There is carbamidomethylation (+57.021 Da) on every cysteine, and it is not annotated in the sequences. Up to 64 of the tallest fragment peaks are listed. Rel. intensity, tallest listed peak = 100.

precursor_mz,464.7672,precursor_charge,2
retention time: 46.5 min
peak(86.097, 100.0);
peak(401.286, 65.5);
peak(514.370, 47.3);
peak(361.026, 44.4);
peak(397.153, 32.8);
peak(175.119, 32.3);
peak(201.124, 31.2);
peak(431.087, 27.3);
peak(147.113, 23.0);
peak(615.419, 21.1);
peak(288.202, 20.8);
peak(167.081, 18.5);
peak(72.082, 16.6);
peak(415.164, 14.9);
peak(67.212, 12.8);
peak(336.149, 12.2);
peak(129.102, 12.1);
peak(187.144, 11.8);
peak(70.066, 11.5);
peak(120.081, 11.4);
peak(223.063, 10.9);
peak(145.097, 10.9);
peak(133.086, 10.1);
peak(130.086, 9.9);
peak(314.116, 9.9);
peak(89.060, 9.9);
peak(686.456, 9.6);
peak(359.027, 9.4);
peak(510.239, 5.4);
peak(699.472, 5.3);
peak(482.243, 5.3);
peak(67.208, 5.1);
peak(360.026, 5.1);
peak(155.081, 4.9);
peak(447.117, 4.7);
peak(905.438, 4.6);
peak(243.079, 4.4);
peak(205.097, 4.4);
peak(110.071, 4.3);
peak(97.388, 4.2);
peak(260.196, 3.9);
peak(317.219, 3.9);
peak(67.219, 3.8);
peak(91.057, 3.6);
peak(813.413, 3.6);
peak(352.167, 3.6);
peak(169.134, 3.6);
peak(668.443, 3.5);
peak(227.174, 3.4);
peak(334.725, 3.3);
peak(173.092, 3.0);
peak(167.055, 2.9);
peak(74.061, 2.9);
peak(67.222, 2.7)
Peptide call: (pyro)-QMATILLR
Probability correct: 99%
Could also be: nothing close
Mods: cyclisation to pyroglutamate on the N-terminus
Elemental formula: C41H73N11O11S
Monoisotopic mass: 927.5212 Da
Mass error: -1.4 ppm
Share of listed intensity explained: 53%
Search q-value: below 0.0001
Protein: TOG domain-containing protein (NEZAVI_LOCUS12259, A0A9P0HL07)
Residues: 57-64
Observed mass: 927.520 Da
Assigned peaks:
| m/z | ion |
|---|---|
| 175.12 | y1 |
| 288.20 | y2 |
| 401.29 | y3 |
| 514.37 | y4 |
| 615.42 | y5 |
| 686.46 | y6 |
| 243.08 | b2 |
| 314.12 | b3 |
| 415.16 | b4 |
| 668.44 | y6-H2O |
| 334.73 | y6-H2O++ |
| 397.15 | b4-H2O |
| 510.24 | b5-H2O |
| 145.10 | internal AT-CO |
| 155.08 | internal AT-H2O |
| 173.09 | internal AT |
| 227.17 | internal IL |
| 74.06 | imm(T) |
| 86.10 | imm(L/I) |

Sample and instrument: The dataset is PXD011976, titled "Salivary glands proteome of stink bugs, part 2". Organism of origin: Nezara viridula. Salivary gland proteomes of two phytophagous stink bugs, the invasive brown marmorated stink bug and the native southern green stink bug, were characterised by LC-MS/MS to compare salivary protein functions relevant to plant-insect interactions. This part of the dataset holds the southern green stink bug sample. Sample details: material: salivary glands; sex and stage: mature female; extract: soluble protein extract, trypsin digest. Proteins were proteolysed with trypsin. Instrument of acquisition: Q Exactive Plus.